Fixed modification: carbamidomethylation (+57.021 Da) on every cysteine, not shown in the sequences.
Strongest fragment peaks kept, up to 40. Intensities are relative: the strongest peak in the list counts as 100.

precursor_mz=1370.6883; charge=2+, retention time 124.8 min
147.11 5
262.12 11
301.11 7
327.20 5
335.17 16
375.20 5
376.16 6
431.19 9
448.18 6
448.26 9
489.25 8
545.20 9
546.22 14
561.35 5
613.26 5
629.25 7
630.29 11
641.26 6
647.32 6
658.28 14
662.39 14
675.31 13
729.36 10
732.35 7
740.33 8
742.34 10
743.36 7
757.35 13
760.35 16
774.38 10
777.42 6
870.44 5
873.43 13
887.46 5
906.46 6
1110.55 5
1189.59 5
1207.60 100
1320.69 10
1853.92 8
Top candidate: GENFNLVIGSNQFIPGFEDTLIGMK
Assignment confidence: 0.99
Modifications: none
Molecular formula: C124H190N30O38S
Error: +1.5 ppm
Cleavages seen: 15 of 24
Source protein: Trigger factor (tig, A0AAI8ML35)
Protein positions: 186-210
Organism: Helicobacter cinaedi
Order taken from the database: G1-N3, N5-L6, G9-F13, G16-F17, G23-M24
Annotation: y11 at 1207.60 | y3 at 335.17 | b6-NH3 at 658.28 | internal-PGFED at 546.22 | y6 at 662.39 | b6 at 675.31 | b7-NH3 at 757.35 | internal-NF at 262.12 | b7 at 774.38 | y12 at 1320.69 | y4 at 448.26 | b5-NH3 at 545.20 | internal-PGFE at 431.19 | internal-NFNL at 489.25 | y17 at 1853.92 | b3 at 301.11 | y7 at 777.42 | b4 at 448.18 | internal-NFN at 376.16 | y8 at 906.46 | a6 at 647.32 | y5 at 561.35 | y10 at 1110.55 | y11-H2O at 1189.59 | internal-NLV at 327.20 | y1 at 147.11 | b8 at 887.46 | b8-NH3 at 870.44 | internal-FNL at 375.20

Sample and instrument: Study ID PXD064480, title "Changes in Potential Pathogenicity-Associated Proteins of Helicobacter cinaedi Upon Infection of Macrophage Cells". The biological material was derived from Helicobacter cinaedi CCUG 18818 = ATCC BAA-847. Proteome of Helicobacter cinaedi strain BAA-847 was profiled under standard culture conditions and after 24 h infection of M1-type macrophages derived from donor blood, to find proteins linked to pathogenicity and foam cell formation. Sample details: strain: ATCC BAA-847. Proteins were subjected to digestion with trypsin. Instrument of acquisition: Q Exactive HF.